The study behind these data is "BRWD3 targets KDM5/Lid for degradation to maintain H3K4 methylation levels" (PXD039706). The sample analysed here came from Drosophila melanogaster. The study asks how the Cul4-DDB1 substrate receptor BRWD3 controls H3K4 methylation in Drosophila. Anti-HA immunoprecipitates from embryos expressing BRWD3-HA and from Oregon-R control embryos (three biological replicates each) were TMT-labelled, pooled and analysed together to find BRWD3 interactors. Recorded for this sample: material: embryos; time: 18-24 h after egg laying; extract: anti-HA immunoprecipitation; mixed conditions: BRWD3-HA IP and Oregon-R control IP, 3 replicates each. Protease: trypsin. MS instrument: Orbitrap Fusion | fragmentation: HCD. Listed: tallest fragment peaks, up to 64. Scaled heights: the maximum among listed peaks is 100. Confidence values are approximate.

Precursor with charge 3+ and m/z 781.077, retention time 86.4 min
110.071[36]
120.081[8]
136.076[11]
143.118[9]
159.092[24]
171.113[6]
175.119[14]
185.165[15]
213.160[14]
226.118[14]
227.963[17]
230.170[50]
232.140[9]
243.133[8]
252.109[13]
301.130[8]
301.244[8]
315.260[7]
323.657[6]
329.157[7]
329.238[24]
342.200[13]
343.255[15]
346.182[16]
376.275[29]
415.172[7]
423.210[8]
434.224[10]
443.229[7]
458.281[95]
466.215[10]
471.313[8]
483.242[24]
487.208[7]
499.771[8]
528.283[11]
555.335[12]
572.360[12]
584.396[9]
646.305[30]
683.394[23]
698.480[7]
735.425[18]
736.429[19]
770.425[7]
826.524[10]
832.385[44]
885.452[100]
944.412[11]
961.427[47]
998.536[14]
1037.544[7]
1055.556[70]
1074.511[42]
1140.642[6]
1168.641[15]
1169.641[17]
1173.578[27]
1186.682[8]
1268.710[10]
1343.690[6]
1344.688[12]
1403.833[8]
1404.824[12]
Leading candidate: [TMT6plex]-VEPQSDLGLVIEWYHNGR
Est. probability: 99%
Runners-up: none in contention
Chemical formula: C103[13C]4H162N27[15N]O31
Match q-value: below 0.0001
Precursor neutral mass: 2340.209 Da
Fragment assignments:
110.071[36] = H immonium
120.081[8] = ?
136.076[11] = Y immonium
143.118[9] = int LG-CO
159.092[24] = W immonium
171.113[6] = int LG
175.119[14] = y1
185.165[15] = int LV-CO
213.160[14] = int LV
226.118[14] = int PQ
227.963[17] = ?
230.170[50] = whole tag
232.140[9] = y2
243.133[8] = int IE
252.109[13] = int HN
301.130[8] = int YH
301.244[8] = a1
315.260[7] = ?
323.657[6] = y5 2+
329.157[7] = y3-NH3
329.238[24] = b1
342.200[13] = int VIE
343.255[15] = ?
346.182[16] = y3
376.275[29] = ?
415.172[7] = int YHN
423.210[8] = ?
434.224[10] = ?
443.229[7] = ?
458.281[95] = b2
466.215[10] = y4-NH3
471.313[8] = ?
483.242[24] = y4
487.208[7] = int WYH
499.771[8] = ?
528.283[11] = int VIEW
555.335[12] = b3
572.360[12] = ?
584.396[9] = ?
646.305[30] = y5
683.394[23] = b4
698.480[7] = ?
735.425[18] = ?
736.429[19] = ?
770.425[7] = b5
826.524[10] = ?
832.385[44] = y6
885.452[100] = b6
944.412[11] = ?
961.427[47] = y7
998.536[14] = b7
1037.544[7] = b8-H2O
1055.556[70] = b8
1074.511[42] = y8
1140.642[6] = a9
1168.641[15] = b9
1169.641[17] = b9 M+1
1173.578[27] = y9
1186.682[8] = ?
1268.710[10] = ?
1343.690[6] = y11
1344.688[12] = ?
1403.833[8] = ?
1404.824[12] = ?